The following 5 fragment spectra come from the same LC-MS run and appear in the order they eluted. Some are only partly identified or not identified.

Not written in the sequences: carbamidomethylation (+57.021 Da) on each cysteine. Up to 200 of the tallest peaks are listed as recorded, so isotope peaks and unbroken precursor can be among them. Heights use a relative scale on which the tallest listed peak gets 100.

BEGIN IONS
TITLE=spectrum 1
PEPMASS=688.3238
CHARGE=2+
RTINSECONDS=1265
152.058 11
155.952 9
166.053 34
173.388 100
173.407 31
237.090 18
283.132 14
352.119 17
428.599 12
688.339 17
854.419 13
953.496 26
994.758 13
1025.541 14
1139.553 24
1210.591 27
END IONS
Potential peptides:
  LGEAKPEEVADAM[+15.9949]	0.90
Chemical formula: C57H94N14O23S
Peptide ends: one end was not made by the enzyme
Order taken from the database: L1-E8
Fragment ions:
- 166.05: y1
- 1210.59: b12
- 953.50: b9
- 1139.55: b11
- 237.09: y2
- 352.12: y3
- 854.42: b8

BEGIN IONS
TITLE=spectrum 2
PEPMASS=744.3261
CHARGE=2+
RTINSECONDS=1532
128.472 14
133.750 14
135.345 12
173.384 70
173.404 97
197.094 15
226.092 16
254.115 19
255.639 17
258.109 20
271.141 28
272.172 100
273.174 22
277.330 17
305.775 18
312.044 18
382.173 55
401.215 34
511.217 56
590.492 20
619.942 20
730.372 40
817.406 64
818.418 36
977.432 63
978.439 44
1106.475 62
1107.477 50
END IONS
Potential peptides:
  VN[-17.0265]GQECSSEIEPR	0.65
  VNGQ[-17.0265]ECSSEIEPR	0.10
  none of these	0.25
Fragment ions (best match):
- 272.17: y2
- 817.41: y7
- 977.43: y8
- 1106.48: y9
- 511.22: b5
- 382.17: b4
- 1107.48: y9 isotope
- 978.44: y8 isotope
- 730.37: y6
- 401.22: y3
- 273.17: y2 isotope
- 258.11: QE internal
- 254.12: b3
- 197.09: b2

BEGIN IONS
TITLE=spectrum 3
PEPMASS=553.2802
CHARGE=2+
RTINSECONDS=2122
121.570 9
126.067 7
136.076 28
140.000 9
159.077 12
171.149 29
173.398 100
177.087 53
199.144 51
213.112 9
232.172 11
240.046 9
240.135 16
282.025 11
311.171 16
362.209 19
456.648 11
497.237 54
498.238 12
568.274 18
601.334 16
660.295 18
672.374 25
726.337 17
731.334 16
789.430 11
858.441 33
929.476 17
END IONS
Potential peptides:
  VVYPAAAADASA	0.99
Chemical formula: C49H76N12O17
Peptide ends: one end was not made by the enzyme
Order taken from the database: P4-A6, A8-D9, S11-A12
Fragment ions:
- 497.24: PAAAAD internal
- 177.09: y2
- 199.14: b2
- 858.44: b9
- 171.15: a2
- 136.08: Y immonium
- 672.37: b7
- 362.21: b3
- 726.34: y9-H2O
- 929.48: b10
- 240.14: PAA internal
- 601.33: b6
- 311.17: PAAA internal
- 159.08: y2-H2O
- 498.24: PAAAAD internal isotope

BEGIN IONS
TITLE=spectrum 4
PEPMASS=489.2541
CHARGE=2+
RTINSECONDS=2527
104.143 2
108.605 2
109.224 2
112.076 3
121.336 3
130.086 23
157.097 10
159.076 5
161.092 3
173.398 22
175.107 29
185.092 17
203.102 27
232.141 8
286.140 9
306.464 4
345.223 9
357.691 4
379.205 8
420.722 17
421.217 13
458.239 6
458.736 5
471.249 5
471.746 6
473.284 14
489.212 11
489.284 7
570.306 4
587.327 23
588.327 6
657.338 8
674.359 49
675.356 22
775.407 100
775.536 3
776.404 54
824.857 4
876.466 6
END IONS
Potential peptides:
  TTTSNQLGR	0.99
Chemical formula: C38H68N14O16
Peptide ends: one end was not made by the enzyme
Order taken from the database: G8-R9
Fragment ions:
- 775.41: y7
- 776.40: y7 isotope
- 674.36: y6
- 175.11: a2
- 203.10: b2
- 587.33: y5
- 185.09: b2-H2O
- 473.28: y4
- 345.22: y3
- 286.14: b3-H2O
- 232.14: y2
- 379.21: y7-H2O²⁺
- 657.34: y6-NH3
- 588.33: y5 isotope
- 570.31: y5-NH3

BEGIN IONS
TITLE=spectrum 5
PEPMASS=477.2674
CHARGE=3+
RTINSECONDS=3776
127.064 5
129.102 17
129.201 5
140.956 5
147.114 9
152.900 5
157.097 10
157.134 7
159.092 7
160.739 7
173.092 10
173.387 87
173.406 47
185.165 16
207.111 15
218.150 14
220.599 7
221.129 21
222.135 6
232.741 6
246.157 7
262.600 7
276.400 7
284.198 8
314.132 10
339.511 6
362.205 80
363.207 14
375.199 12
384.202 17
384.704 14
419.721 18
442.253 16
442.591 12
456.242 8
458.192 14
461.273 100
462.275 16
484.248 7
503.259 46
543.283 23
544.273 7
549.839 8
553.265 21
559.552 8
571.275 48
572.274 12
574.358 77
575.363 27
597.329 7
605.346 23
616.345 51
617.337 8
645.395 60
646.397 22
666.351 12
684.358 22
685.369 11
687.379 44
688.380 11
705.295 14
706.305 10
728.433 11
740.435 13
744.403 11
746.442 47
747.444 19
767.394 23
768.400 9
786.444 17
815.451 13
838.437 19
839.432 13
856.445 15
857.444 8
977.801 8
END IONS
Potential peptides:
  SPQ[+0.9840]SGLLTALVGSAK	0.90
Chemical formula: C62H108N16O22
Order taken from the database: S1-Q3, S4-G5, G12-S13
Fragment ions:
- 461.27: y5
- 362.21: y4
- 574.36: y6
- 645.40: y7
- 571.28: b6
- 746.44: y8
- 575.36: y6 isotope
- 543.28: a6
- 767.39: b8-H2O
- 684.36: b7
- 646.40: y7 isotope
- 553.27: b6-H2O
- 838.44: b9-H2O
- 747.44: y8 isotope
- 129.10: y1-H2O
- 462.28: y5 isotope
- 856.45: b9
- 363.21: y4 isotope
- 218.15: y2
- 458.19: b5
- 666.35: b7-H2O
- 572.27: b6 isotope
- 728.43: y8-H2O
- 157.10: a2
- 314.13: b3
- 173.09: y4-NH3²⁺
- 768.40: b8-H2O isotope
- 147.11: y1
- 857.44: b9 isotope
- 284.20: GLL internal
- 597.33: PQ[+0.9840]SGLL internal
- 222.14: y5-H2O²⁺

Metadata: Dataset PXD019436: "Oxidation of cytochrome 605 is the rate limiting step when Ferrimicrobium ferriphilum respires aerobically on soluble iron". Species: Ferrimicrobium acidiphilum DSM 19497. Recorded for this sample: run type: fraction series; strain: DSM 19497; material: cells; fraction: basic reverse phase fraction 01. Digestion was done with trypsin. Spectra from Orbitrap Fusion, fragmentation method HCD.